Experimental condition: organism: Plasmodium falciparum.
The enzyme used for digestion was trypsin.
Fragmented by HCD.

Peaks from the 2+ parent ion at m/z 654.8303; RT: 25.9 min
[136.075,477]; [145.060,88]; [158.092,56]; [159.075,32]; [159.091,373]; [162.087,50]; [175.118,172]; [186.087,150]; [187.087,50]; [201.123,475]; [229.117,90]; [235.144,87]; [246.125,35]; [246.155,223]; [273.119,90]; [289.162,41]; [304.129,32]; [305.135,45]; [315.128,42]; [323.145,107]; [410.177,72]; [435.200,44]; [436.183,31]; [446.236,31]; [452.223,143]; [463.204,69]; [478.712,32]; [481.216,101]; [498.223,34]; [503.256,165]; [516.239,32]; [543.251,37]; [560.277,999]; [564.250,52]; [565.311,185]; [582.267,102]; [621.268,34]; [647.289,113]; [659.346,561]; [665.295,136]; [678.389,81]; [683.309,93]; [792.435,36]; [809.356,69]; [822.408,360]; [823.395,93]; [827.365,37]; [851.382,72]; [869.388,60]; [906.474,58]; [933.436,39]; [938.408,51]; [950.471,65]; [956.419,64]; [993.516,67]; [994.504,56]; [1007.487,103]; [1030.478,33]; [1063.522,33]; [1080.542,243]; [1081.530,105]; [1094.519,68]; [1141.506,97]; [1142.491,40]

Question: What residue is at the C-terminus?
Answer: That is arginine (R).

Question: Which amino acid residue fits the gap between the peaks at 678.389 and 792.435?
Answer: Here the gap is 114.046, a match for asparagine (N) with its residue mass of 114.043.

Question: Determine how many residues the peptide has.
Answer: A total of 11 residues.

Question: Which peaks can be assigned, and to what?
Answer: 136.075 is immonium Y | 158.092 is y1-NH3 | 175.118 is y1 | 201.123 is a2 | 229.117 is b2 | 289.162 is y2 | 435.200 is y3-NH3 | 452.223 is y3 | 565.311 is y4 | 678.389 is y5 | 792.435 is y6 | 906.474 is y7 | 993.516 is y8 | 1063.522 is y9-NH3 | 1080.542 is y9

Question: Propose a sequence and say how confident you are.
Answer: DISSNNIIYNR
Posterior probability: 0.99
Not ruled out: none close
Another precursor seems to contribute: NAHSATTWSGQYVGGAEAR, charge 3, m/z 654.97; its peaks: 186.087 is b2 | 246.155 is y2 | 323.145 is b3 | 410.177 is b4 | 446.236 is y4 | 481.216 is b5 | 503.256 is y5 | 560.277 is y6 | 659.346 is y7 | 683.309 is b7 | 822.408 is y8 | 869.388 is b8 | 950.471 is y9 | 956.419 is b9 | 1007.487 is y10 | 1094.519 is y11 | 1141.506 is b11